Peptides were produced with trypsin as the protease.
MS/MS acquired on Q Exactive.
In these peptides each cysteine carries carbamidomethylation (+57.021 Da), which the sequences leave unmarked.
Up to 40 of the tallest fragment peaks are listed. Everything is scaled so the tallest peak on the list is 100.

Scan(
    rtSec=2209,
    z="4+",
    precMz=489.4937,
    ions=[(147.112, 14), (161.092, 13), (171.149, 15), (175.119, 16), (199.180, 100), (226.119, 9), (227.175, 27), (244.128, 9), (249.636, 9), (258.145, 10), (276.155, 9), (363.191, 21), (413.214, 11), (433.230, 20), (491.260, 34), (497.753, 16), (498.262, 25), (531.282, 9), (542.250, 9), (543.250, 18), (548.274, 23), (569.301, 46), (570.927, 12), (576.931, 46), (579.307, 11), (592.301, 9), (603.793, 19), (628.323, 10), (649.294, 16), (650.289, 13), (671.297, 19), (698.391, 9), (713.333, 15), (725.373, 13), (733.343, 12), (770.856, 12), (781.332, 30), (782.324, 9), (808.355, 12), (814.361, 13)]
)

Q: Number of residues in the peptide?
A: Peptide length = 16 residues.

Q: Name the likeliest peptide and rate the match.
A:
  LITSDKVENFHEEHEK	0.99

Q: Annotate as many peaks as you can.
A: y(1) = 147.112, y(2) = 276.155, y(3) = 413.214, y(4) = 542.250, y(5) = 671.297, y(6) = 808.355, y(10)^2 = 649.294, y(11)^2 = 713.333, y(12)^2 = 770.856, y(13)^2 = 814.361, y(13)^3 = 543.250, y(14)^3 = 576.931, b(2) = 227.175, y(2)-H2O = 258.145, a(2) = 199.180, int DK = 244.128

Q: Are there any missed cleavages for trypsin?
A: 1, namely after K6.

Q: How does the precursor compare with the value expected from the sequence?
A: +1.3 ppm, based on a calculated m/z of 489.4931.